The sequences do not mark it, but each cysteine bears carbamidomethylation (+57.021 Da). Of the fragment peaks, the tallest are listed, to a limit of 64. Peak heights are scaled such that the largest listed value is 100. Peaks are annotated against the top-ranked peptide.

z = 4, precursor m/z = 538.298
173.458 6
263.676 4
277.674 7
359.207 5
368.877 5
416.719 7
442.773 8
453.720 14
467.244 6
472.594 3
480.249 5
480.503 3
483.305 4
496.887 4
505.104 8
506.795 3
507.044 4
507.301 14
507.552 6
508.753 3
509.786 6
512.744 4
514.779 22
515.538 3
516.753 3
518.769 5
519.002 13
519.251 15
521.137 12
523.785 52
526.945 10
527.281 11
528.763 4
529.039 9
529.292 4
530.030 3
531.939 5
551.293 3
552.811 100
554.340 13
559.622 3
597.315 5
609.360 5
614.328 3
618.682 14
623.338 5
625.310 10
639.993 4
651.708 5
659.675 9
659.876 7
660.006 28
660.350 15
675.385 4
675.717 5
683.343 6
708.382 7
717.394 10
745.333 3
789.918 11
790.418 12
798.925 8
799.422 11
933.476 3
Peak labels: 277.674 is b5^2+, 359.207 is b6^2+, 368.877 is y11^3+, 416.719 is b7^2+, 467.244 is b8^2+, 483.305 is b4, 514.779 is b9-H2O^2+, 523.785 is b9^2+, 552.811 is y11^2+, 554.340 is b5, 609.360 is y12^2+, 659.876 is y13^2+, 708.382 is y14-H2O^2+, 717.394 is p^3+, 789.918 is y15-H2O^2+, 790.418 is y15-NH3^2+, 798.925 is y15^2+, 799.422 is y15^2+ M+1, 933.476 is b8
Leading candidate: IRNVAYDTLPVVVHGNGPTK, fairly high, 90%
Modified residues: none
Calculated monoisotopic mass: 2149.1644 Da
Intensity explained: 48%
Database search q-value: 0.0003
Protein: Multifunctional procollagen lysine hydroxylase and glycosyltransferase LH3 (Plod3, Q9R0E1)
Species: Mus musculus
Neutral mass: 2149.163 Da
Residues the ladder does not order: I1-V4, P10-K20

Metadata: Sample origin: Mus musculus. Sample details: run type: fraction series; strain: C57BL/6; material: hippocampus; extract: synaptosome fraction; treatment: DSSO cross-linking; fraction: SCX fraction 18. The sample was digested using trypsin. Mass spectrometer: LTQ Orbitrap Elite. Fragmentation method: CID.